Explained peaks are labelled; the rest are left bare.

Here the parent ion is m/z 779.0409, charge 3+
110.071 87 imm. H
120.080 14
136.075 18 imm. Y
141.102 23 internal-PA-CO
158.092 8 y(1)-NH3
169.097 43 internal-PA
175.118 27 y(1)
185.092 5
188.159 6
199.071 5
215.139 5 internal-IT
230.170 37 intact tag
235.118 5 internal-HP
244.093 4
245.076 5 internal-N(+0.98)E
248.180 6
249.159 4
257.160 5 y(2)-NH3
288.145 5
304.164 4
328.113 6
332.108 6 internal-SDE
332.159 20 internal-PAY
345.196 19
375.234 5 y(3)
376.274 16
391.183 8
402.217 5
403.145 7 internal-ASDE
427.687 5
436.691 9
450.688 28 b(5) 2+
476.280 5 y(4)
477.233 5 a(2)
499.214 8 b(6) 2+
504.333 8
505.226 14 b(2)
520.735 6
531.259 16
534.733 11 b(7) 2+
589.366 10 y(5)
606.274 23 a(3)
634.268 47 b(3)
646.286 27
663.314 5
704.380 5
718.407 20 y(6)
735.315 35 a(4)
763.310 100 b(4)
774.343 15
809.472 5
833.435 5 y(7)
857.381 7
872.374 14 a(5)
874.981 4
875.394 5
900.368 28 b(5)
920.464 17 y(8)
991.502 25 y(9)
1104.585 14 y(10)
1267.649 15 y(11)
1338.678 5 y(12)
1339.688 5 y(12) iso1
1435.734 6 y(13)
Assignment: (+229.16)-C(+57.02)N(+0.98)EEHPAYLASDEITTVR
Posterior probability: 0.98
Elemental formula: C96[13C]4H156N25[15N]O36S; Intensity explained: 77%; Backbone bonds with an ion: 15 of 17; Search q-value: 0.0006; Taxon: Homo sapiens; Stretches of unproven order: C1-N2, T16-V17

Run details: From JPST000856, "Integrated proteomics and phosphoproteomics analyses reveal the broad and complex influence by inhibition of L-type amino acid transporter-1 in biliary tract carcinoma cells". The sample material stems from Homo sapiens. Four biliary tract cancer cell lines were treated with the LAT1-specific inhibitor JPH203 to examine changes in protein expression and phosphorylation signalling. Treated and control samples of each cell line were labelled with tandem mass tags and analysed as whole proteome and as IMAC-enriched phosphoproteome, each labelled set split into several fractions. Sample conditions: strain: KKU-213; material: biliary tract cancer cells; extract: whole proteome. Peptides were produced with trypsin as the protease. MS/MS acquired on Q Exactive.